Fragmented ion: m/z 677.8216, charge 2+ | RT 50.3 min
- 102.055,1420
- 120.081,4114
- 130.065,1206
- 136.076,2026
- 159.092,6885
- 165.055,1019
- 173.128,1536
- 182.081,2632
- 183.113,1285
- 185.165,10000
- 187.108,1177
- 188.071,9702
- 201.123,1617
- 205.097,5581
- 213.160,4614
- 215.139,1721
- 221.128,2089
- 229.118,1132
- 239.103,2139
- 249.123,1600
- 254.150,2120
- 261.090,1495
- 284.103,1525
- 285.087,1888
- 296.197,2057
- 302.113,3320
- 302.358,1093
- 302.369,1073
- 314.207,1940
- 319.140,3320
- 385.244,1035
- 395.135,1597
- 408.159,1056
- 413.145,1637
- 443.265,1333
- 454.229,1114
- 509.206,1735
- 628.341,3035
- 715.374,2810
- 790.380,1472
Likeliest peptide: VITFMESVENW
Confidence: 0.80
Measured neutral mass: 1353.629 Da
What each peak is: {"y1+": 205.097, "y2+": 319.140, "b2+": 213.160, "b3+": 314.207, "y2-NH3+": 302.113, "b3-H2O+": 296.197, "b4-H2O+": 443.265, "b7-H2O+": 790.380, "a2+": 185.165, "int SV": 187.108, "int VE-CO": 201.123, "int IT": 215.139, "int TF-CO": 221.128, "int VE": 229.118, "int TF": 249.123, "int ME": 261.090, "int FME": 408.159, "int TFME": 509.206, "immonium E": 102.055, "immonium F": 120.081, "immonium W": 159.092}

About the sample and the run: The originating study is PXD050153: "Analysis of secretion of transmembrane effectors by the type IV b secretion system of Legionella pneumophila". This sample is of Legionella pneumophila origin. The proteins were cleaved with trypsin. These are HCD spectra acquired on Q Exactive.